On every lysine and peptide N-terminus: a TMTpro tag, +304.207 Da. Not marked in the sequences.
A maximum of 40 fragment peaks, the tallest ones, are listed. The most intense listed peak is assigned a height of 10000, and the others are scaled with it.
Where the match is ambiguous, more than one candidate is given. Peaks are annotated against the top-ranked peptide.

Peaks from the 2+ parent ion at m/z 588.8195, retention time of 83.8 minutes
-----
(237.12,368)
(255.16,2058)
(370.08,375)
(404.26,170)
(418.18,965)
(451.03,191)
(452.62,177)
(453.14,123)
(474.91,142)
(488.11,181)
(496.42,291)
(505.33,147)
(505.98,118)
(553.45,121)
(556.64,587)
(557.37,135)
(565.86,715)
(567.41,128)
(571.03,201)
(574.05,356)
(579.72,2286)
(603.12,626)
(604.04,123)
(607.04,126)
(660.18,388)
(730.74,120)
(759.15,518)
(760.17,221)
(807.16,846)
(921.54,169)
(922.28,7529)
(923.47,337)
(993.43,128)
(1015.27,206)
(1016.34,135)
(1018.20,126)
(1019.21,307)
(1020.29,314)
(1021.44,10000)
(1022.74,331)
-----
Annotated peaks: 1021.44 (b7) | 922.28 (b6) | 579.72 (precursor-H2O++) | 255.16 (y2) | 418.18 (b1) | 807.16 (b5) | 603.12 (b3) | 759.15 (y7) | 660.18 (b4) | 370.08 (y3) | 237.12 (y2-H2O) | 574.05 (y5) | 923.47 (b6 13C) | 760.17 (y7 13C) | 604.04 (b3 13C)
Call: IGQGFDVH
Est. probability: 99%
Theoretical neutral mass: 1175.6260 Da
Precursor error: -1.3 ppm
Intensity explained: 83%
Bond coverage: 6 of 7
Specificity: one end was not made by the enzyme

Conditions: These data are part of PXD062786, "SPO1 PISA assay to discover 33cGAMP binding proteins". Biological source: Bacillus phage SPO1. Recorded for this sample: material: phage-infected cell lysate; extract: soluble protein after heat treatment (PISA); multiplexed conditions: buffer control, 3′3′-cGAMP 200 µM, 3′3′-cGG 200 µM; heat gradient 48–58 °C. The digesting enzyme was trypsin. Setup: Orbitrap Eclipse, CID. Fragments were measured at unit resolution, so match them within 0.5 m/z.